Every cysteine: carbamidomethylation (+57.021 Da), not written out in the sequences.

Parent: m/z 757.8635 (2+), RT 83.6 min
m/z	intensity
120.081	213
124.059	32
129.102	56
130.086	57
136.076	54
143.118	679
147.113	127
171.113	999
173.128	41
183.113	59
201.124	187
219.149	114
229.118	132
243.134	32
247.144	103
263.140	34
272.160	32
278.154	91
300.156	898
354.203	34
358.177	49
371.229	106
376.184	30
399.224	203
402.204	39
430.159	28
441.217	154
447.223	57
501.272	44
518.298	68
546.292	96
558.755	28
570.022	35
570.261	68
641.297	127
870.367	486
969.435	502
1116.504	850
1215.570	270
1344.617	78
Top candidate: GLEVFVNDAEYMK, probability 99%
Modified residues: none | Chemical formula: C68H103N15O22S | Monoisotopic mass: 1513.7123 Da | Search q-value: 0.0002 | Protein match: Glutamate dehydrogenase (WBGene00304687, A0A8R1V652) | Location: 260-272 | Order taken from the database: G1-L2, N7-D8
Fragment assignments:
147.113  y1
278.154  y2
441.217  y3
570.261  y4
641.297  y5
870.367  y7
969.435  y8
1116.504  y9
558.755  y9 2+
1215.570  y10
1344.617  y11
171.113  b2
300.156  b3
399.224  b4
546.292  b5
129.102  y1-H2O
130.086  y1-NH3
143.118  a2
272.160  a3
371.229  a4
518.298  a5
201.124  internal EV-CO
219.149  internal VF-CO
229.118  internal EV
243.134  internal LE
247.144  internal VF
358.177  internal EVF-H2O
376.184  internal EVF
430.159  internal NDAE
120.081  imm F
136.076  imm Y

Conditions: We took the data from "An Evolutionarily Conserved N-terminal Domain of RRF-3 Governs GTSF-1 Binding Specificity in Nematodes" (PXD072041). The study covers Caenorhabditis briggsae and Pristionchus pacificus. Experimental condition: material: whole animals (gravid adults); genotype: wild type; treatment: IgG control (rabbit IgG); time: adult; extract: immunoprecipitation. The enzyme used for digestion was trypsin. Measured on Q Exactive Plus (HCD).